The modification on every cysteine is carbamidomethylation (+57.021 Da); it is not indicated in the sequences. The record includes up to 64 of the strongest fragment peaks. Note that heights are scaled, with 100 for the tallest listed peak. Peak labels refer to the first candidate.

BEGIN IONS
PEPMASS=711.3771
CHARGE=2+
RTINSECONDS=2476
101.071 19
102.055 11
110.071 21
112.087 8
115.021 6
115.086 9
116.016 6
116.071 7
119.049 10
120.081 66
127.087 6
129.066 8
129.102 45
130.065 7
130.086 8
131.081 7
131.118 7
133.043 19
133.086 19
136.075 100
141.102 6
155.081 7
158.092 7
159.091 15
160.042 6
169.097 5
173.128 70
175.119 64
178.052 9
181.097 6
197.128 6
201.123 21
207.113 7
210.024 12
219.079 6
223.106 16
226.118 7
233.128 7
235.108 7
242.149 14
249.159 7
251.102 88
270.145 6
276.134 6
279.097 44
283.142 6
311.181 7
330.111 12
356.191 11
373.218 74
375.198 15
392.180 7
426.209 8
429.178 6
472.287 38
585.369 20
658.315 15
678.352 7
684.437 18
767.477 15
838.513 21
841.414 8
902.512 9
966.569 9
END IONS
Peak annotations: y1 = 175.119, y3 = 373.218, y4 = 472.287, y5 = 585.369, y6 = 684.437, y8 = 902.512, b2 = 279.097, b3 = 392.180, y1-NH3 = 158.092, y3-NH3 = 356.191, y7-CH4SO = 767.477, y8-CH4SO = 838.513, y9-CH4SO = 966.569, a2 = 251.102, int. VP = 197.128, int. AM[+15.9949] = 219.079, int. IQ = 242.149, immonium Q = 101.071, immonium R-NH3 = 112.087, immonium Y = 136.075
Candidate: DYIQAM[+15.9949]VIVPTR [99%]
Modifications: oxidation on M6 | Matched intensity: 50% | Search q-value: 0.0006 | Neutral mass: 1420.740 Da

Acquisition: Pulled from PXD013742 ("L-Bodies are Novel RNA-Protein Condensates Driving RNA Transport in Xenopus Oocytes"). This one is from Xenopus laevis. Recorded for this sample: material: oocyte lysate, cross-linked, size-exclusion void-volume fractions; time: stage II oocyte. The sample was digested using trypsin. The peptides were measured on Q Exactive.